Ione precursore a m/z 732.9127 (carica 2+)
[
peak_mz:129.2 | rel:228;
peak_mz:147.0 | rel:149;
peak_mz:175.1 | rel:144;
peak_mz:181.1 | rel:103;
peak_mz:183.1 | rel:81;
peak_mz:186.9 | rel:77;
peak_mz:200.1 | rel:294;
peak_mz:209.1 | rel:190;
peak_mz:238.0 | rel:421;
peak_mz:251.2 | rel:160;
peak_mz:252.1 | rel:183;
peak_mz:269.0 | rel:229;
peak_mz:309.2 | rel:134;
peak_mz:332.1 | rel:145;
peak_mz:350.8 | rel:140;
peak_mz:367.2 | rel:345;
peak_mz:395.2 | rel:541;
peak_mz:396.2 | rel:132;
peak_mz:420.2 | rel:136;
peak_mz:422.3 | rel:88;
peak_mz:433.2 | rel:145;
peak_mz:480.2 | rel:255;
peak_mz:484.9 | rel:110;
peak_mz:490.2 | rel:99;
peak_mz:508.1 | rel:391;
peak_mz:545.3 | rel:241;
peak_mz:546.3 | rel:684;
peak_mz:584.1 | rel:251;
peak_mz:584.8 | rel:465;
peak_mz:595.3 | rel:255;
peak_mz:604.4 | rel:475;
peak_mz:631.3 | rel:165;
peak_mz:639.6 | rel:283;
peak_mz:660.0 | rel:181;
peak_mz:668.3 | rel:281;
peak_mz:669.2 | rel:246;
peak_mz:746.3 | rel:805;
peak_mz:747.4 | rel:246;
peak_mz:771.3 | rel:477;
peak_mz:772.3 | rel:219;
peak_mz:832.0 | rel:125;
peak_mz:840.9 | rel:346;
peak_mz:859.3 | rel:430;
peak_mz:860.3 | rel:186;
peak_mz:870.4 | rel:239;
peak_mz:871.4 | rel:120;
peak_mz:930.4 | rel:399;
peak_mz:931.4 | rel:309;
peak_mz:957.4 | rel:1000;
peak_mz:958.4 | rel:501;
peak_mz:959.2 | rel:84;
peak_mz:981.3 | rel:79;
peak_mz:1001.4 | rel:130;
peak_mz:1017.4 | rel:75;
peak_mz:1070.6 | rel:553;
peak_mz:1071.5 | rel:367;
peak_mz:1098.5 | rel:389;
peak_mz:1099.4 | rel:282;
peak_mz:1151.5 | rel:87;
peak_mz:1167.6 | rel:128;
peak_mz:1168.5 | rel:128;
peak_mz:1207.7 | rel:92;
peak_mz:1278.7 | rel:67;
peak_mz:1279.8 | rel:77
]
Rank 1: SVAHLSVPERIEK, probability 99%
Mods: none | Formula: C64H109N19O20 | Theoretical neutral mass: 1463.8096 Da | Explained intensity: 41% | Bond coverage: 8 of 12 | Protein's organism: Xenopus laevis | Precursor neutral mass: 1463.811 Da | Termini: one end was not made by the enzyme
Assigned peaks:
* 147.0 = y1
* 186.9 = b2
* 367.2 = a4
* 395.2 = b4
* 396.2 = b4 M+1
* 480.2 = a5
* 490.2 = b5-H2O
* 508.1 = b5
* 545.3 = y4
* 595.3 = b6
* 604.4 = y10 2+
* 660.0 = b12 2+
* 771.3 = y6
* 772.3 = y6 M+1
* 870.4 = y7
* 871.4 = y7 M+1
* 957.4 = y8
* 958.4 = y8 M+1
* 1070.6 = y9
* 1071.5 = y9 M+1
* 1207.7 = y10
* 1278.7 = y11

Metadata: Sample origin: Xenopus laevis. Conditions of this sample: material: egg extract; extract: biotinylated H3.3 N-terminal tail peptide pull-down, streptavidin beads. Peptides were produced with trypsin as the protease. Mass spectrometer Orbitrap Fusion, fragmentation HCD. The fragment scans are low resolution (about ±0.5 m/z).